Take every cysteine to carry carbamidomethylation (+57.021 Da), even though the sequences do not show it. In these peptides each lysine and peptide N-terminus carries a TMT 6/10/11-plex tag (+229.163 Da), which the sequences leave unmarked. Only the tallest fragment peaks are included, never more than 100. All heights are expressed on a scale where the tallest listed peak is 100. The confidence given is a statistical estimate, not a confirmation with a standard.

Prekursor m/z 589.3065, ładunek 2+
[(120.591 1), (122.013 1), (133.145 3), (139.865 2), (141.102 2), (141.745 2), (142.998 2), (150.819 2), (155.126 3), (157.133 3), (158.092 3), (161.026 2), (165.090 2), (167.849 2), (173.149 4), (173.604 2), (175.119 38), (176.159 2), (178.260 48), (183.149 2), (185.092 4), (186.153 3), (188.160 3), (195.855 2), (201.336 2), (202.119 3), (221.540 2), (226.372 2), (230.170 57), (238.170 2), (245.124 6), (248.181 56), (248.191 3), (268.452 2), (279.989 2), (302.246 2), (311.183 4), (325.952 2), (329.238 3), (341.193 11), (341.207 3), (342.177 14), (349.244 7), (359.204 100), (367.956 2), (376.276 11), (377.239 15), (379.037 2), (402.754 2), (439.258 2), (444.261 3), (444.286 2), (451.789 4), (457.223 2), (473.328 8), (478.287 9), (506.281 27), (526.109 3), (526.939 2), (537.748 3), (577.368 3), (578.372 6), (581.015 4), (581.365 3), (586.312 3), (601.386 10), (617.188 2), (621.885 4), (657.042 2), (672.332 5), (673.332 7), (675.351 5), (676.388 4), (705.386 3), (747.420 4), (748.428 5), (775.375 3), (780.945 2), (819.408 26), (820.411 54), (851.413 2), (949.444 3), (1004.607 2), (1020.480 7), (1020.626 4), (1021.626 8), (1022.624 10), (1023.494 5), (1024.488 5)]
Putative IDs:
* FEPTDPSR: about even, 60%
* anything else: about even, 40%
Precursor neutral mass: 1176.598 Da
Fragment ions:
y1 175.12
y3 359.20
y6 672.33
b1 377.24
b2 506.28
b5 819.41
y1-NH3 158.09
y2-NH3 245.12
y3-H2O 341.19
y3-NH3 342.18
a1 349.24
a2 478.29
whole tag 230.17

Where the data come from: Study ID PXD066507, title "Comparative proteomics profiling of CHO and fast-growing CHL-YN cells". organism=Cricetulus griseus. The protease here was trypsin. Fragmentation was carried out by HCD, with Orbitrap Fusion Lumos as the instrument.